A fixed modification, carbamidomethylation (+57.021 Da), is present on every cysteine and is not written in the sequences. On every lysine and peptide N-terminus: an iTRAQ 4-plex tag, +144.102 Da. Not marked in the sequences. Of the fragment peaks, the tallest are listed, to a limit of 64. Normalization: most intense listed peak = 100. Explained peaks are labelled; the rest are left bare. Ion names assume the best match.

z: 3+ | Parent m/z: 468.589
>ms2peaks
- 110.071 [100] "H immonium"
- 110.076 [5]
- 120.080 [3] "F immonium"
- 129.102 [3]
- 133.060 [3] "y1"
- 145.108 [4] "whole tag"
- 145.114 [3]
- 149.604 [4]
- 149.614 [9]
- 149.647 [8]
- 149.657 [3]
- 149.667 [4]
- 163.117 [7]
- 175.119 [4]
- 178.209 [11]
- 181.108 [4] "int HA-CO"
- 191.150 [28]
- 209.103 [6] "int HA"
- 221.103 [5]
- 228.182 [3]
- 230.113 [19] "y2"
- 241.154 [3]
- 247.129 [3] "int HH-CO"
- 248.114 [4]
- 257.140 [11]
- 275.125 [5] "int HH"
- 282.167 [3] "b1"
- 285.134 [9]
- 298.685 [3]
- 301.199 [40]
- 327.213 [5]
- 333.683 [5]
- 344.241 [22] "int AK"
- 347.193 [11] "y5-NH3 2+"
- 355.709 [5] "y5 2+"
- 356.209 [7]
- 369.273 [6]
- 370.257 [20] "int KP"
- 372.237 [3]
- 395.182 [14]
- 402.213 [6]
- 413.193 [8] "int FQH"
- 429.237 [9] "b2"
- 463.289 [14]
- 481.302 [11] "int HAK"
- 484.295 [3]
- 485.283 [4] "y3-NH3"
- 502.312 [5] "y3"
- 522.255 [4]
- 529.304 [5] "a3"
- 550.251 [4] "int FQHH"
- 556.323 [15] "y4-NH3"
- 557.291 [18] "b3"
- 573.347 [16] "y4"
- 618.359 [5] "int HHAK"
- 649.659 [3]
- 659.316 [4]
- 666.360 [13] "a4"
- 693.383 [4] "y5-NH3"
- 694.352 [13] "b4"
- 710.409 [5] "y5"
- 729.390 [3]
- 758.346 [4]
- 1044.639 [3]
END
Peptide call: HFQHHAKPN, probability 99%
Theoretical neutral mass: 1402.7462 Da; Intensity explained: 58%; Bond coverage: 8 of 8; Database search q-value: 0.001; Residues the ladder does not order: none

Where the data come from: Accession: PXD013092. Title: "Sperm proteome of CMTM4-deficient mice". The material is from Mus musculus. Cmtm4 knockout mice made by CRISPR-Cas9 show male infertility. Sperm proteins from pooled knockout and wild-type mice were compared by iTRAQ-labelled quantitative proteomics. Recorded for this sample: material: sperm; itraq mix: Cmtm4 knockout and wild type. The peptides result from digestion with trypsin. The instrument used was Q Exactive.